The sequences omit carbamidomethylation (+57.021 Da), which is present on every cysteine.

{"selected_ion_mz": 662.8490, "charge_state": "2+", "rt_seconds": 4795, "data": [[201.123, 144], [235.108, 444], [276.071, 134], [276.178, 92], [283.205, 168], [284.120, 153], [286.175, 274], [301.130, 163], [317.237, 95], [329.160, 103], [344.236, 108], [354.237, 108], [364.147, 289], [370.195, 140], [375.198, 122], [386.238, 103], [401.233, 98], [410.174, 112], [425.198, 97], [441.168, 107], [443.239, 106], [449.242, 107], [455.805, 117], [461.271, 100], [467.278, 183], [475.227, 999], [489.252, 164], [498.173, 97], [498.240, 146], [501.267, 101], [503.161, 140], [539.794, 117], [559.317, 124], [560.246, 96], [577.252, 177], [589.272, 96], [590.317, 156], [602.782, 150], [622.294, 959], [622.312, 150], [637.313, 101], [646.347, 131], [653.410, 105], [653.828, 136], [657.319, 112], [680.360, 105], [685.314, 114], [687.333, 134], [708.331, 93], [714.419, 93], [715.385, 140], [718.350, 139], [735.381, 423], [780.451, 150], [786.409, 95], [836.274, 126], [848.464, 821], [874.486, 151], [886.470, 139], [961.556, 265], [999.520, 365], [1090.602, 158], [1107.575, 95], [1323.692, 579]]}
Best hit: YAEILLFNADR
Assignment confidence: 99%
Mods: none | Chemical formula: C61H93N15O18 | Calculated mass: 1323.6823 Da | Share of listed intensity explained: 38% | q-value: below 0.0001 | From protein: Signal recognition particle subunit srp68 (srp68, O74436) | Position in protein: 111-121 | Species: Schizosaccharomyces pombe | Neutral mass: 1323.683 Da | Residues whose order the peaks leave open: Y1-A2, N8-R11
Peak assignments: b2 235.108, b3 364.147, y4 475.227, b5 590.317, y5 622.294, y6-NH3 718.350, y6 735.381, y7 848.464, y8 961.556, y9 1090.602

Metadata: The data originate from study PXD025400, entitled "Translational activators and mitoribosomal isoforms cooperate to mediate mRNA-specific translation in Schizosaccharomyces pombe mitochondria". The biological material was derived from Schizosaccharomyces pombe 927. Sample details: material: mitochondria; extract: anti-cMyc immunoprecipitate. The proteins had been digested by trypsin. Which instrument? timsTOF Pro.